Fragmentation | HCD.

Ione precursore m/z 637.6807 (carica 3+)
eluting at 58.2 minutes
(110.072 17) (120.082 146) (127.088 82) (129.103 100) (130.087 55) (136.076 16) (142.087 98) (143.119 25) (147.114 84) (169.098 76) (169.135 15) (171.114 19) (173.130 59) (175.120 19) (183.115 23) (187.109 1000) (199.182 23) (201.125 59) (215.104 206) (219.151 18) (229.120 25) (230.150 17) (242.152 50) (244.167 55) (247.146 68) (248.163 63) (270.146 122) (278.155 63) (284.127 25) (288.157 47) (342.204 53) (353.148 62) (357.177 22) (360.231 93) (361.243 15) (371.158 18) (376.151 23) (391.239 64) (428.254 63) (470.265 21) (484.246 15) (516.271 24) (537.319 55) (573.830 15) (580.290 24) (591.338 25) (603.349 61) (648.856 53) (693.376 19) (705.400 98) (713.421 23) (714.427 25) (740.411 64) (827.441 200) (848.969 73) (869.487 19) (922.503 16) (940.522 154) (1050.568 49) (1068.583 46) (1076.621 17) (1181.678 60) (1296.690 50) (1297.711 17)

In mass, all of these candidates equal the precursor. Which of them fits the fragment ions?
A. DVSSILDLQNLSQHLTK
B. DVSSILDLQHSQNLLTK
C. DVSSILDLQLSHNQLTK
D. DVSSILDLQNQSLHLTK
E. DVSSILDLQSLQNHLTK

C - DVSSILDLQLSHNQLTK. The b and y ion matches total 12 for A, 12 for B, 15 for C, 12 for D and 13 for E.

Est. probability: 0.99
Peak assignments: 187.11 a2 | 215.10 b2 | 827.44 y7 | 940.52 y8 | 270.15 int. SSI-H2O | 129.10 y1-H2O | 705.40 y12^2 | 147.11 y1 | 848.97 y15^2 | 740.41 y6 | 248.16 y2 | 603.35 y5 | 1181.68 y10 | 201.13 int. SI | 173.13 int. SI-CO | 130.09 y1-NH3 | 342.20 int. ILD | 648.86 y11^2 | 242.15 int. LQ | 1296.69 y11 | 1050.57 y9-H2O | 288.16 int. SSI | 1068.58 y9 | 284.13 b3-H2O | 591.34 y10^2 | 229.12 int. LD | 183.12 int. SI-H2O | 357.18 int. DLQ | 470.27 int. LDLQ | 371.16 b4-H2O | 230.15 y2-H2O | 110.07 imm H | 922.50 y8-H2O | 484.25 b5-H2O | 361.24 y3